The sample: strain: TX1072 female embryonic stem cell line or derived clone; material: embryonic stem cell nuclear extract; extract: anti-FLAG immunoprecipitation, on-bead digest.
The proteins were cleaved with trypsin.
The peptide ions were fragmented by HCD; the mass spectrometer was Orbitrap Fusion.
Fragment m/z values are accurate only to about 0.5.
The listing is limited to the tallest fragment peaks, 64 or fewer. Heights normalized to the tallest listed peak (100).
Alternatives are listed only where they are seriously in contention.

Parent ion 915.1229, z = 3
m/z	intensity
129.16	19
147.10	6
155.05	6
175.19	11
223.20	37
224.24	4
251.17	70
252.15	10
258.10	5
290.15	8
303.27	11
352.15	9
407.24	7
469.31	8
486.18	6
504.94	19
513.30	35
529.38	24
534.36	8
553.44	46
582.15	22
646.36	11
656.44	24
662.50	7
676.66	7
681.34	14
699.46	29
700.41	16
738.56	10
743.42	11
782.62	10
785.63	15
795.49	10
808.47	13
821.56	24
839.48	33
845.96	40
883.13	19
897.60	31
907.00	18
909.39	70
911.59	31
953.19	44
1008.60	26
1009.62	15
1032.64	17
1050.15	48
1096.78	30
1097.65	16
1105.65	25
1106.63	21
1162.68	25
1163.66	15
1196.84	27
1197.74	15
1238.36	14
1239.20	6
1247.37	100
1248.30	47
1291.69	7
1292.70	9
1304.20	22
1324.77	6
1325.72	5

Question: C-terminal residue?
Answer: It is arginine (R).

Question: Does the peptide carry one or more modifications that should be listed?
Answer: None.

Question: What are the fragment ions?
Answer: {"175.19": "y(1) +R", "303.27": "y(2) +K", "529.38": "y(4) +PE", "699.46": "y(6) +GL", "911.59": "y(8) +PD", "1008.60": "y(9) +P", "504.94": "y(9)^2", "1105.65": "y(10) +P", "553.44": "y(10)^2", "1162.68": "y(11) +G", "582.15": "y(11)^2", "1291.69": "y(12) +E", "646.36": "y(12)^2", "953.19": "y(18)^2", "1096.78": "y(21)^2 +EGT", "1196.84": "y(23)^2 +TV", "1247.37": "y(24)^2 +T", "251.17": "b(2) +HL", "352.15": "b(3) +T", "681.34": "b(6) +TVE", "738.56": "b(7) +G", "839.48": "b(8) +T", "1324.77": "b(13)", "1238.36": "y(24)-H2O^2", "534.36": "b(5)-H2O", "821.56": "b(8)-H2O", "782.62": "b(15)-H2O^2", "223.20": "a(2)", "909.39": "precursor-H2O^3", "700.41": "y(6)+i", "1009.62": "y(9)+i", "1106.63": "y(10)+i", "1163.66": "y(11)+i", "1325.72": "b(13)+i"}

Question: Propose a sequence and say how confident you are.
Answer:
- HLTTVEGTPGTTEQEGPPPDGLPEKR: very high, 99%

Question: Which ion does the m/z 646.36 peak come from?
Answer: What appears at m/z 646.36 is y(12)^2, namely the last 12 residues (EGPPPDGLPEKR), charge 2+.